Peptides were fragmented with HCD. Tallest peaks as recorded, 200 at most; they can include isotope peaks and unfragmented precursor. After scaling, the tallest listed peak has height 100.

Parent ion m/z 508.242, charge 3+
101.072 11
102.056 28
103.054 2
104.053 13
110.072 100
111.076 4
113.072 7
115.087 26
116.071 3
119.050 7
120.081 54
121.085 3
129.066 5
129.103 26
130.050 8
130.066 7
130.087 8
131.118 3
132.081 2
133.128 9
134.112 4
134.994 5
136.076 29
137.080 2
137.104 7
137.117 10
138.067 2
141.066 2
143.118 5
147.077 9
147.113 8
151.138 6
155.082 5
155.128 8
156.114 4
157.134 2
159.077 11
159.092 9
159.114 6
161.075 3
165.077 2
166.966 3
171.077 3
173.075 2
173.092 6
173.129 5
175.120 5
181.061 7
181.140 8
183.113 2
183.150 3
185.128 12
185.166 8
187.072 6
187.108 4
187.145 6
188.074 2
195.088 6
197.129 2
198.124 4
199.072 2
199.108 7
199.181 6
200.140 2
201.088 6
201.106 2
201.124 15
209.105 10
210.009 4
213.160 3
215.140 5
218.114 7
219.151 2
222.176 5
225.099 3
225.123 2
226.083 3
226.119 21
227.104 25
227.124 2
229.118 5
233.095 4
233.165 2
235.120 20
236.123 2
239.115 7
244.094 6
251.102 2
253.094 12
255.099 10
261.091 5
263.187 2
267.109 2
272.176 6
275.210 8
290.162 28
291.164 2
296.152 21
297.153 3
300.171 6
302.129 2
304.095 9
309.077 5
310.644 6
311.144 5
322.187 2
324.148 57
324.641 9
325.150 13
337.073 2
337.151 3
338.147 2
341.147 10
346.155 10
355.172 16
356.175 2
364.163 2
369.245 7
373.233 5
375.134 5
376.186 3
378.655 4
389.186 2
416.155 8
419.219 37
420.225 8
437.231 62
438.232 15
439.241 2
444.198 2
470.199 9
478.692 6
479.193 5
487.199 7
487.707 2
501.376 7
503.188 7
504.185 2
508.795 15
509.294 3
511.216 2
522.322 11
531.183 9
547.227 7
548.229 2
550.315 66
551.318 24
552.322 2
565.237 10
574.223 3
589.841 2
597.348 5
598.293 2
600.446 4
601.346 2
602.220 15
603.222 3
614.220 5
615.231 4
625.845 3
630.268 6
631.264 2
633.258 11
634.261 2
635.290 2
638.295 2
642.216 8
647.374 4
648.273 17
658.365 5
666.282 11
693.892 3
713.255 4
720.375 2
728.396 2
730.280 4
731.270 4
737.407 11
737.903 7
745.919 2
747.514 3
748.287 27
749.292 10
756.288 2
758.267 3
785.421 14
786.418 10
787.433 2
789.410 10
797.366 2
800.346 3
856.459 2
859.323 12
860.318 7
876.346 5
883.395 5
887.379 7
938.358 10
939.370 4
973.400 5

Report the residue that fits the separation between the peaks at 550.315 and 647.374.
The separation is 97.059, consistent with proline (P) at residue mass 97.053.

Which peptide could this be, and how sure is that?
HWILPQDYDHAQ (prob. 99%)

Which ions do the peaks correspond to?
101.07 [Q immonium], 110.07 [H immonium], 111.08 [H immonium M+1], 129.07 [y1-H2O], 130.05 [y1-NH3], 136.08 [Y immonium], 137.08 [Y immonium M+1], 147.08 [y1], 159.09 [W immonium], 201.09 [y2-NH3], 218.11 [y2], 296.15 [a2], 297.15 [a2 M+1], 324.15 [b2], 325.15 [b2 M+1], 338.15 [y3-NH3], 341.15 [PQD internal], 355.17 [y3], 356.18 [y3 M+1], 416.16 [YDH internal], 419.22 [b3-H2O], 420.23 [b3-H2O M+1], 437.23 [b3], 438.23 [b3 M+1], 470.20 [y4], 478.69 [y8-NH3(2+)], 479.19 [y8-NH3(2+) M+1], 487.20 [y8(2+)], 522.32 [a4], 531.18 [DYDH internal], 550.32 [b4], 551.32 [b4 M+1], 552.32 [b4 M+2], 633.26 [y5], 634.26 [y5 M+1], 647.37 [b5], 730.28 [y6-H2O], 731.27 [y6-NH3], 748.29 [y6], 749.29 [y6 M+1], 859.32 [y7-NH3], 876.35 [y7], 973.40 [y8]

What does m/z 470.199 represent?
The signal at m/z 470.199 corresponds to y4, namely the last 4 residues (DHAQ), charge 1+.

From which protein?
Reticulocalbin-1 (RCN1, Q15293), residues 271 to 282.

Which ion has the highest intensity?
Peak at m/z 110.072, assigned H immonium: the immonium ion of histidine.